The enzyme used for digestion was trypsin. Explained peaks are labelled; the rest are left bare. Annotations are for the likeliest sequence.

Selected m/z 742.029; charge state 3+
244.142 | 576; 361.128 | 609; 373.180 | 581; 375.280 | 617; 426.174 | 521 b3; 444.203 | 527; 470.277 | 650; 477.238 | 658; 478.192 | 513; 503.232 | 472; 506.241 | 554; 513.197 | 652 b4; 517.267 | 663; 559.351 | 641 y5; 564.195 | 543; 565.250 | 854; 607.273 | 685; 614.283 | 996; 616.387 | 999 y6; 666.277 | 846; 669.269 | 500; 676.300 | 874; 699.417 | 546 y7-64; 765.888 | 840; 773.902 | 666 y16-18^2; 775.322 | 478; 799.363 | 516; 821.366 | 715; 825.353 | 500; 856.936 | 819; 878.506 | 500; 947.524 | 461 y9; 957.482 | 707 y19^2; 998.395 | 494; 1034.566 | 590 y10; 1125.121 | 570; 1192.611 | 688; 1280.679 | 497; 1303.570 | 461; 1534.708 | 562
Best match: YFDSFGDLSSASAIM[Oxidation]GNAKVK
Confidence in the match: 90%
Modified residues: oxidation on M15 | Theoretical neutral mass: 2223.0518 Da | Intensity explained: 23% | Bonds covered: 7 of 20 | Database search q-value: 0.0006 | Measured neutral mass: 2223.065 Da | Residues whose order the peaks leave open: Y1-F2, F5-A11, A13-M15, N17-K21